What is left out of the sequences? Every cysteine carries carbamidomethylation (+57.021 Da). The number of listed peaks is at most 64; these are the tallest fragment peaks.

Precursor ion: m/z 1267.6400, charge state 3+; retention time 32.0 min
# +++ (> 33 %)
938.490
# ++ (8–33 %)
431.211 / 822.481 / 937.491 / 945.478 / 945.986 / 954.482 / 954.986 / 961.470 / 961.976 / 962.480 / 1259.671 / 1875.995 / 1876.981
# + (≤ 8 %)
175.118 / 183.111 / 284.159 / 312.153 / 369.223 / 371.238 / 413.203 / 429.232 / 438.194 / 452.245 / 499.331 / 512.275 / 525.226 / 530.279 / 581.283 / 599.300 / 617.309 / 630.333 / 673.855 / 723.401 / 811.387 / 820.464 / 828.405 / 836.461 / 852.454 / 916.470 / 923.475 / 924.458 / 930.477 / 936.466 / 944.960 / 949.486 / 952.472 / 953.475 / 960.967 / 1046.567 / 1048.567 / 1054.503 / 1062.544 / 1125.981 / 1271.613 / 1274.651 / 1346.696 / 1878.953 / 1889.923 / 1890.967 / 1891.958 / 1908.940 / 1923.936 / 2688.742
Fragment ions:
m/z 938.490: y17(2+)
m/z 822.481: y7
m/z 1875.995: y17
m/z 954.986: b21-H2O(2+)+i
m/z 1259.671: y11
m/z 954.482: b21-H2O(2+)
m/z 431.211: internal-TSLE
m/z 371.238: y3
m/z 1346.696: y12
m/z 1048.567: y9
m/z 1908.940: b21-NH3
m/z 723.401: y13(2+)
m/z 284.159: internal-VSP
m/z 630.333: y11(2+)
m/z 452.245: internal-PPEK
m/z 499.331: y4
m/z 438.194: internal-PNPE
m/z 175.118: y1
m/z 413.203: internal-EVSP
m/z 1271.613: b27(2+)
m/z 673.855: y12(2+)
m/z 429.232: internal-SLEV
Top hit: [Carbamyl]-SGGGSPTSPRASLGTGTASPRTSLEVSPNPEPPEKPVR
Conf.: possible

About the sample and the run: Sample species: Homo sapiens. Tandem mass spectra were obtained by HCD.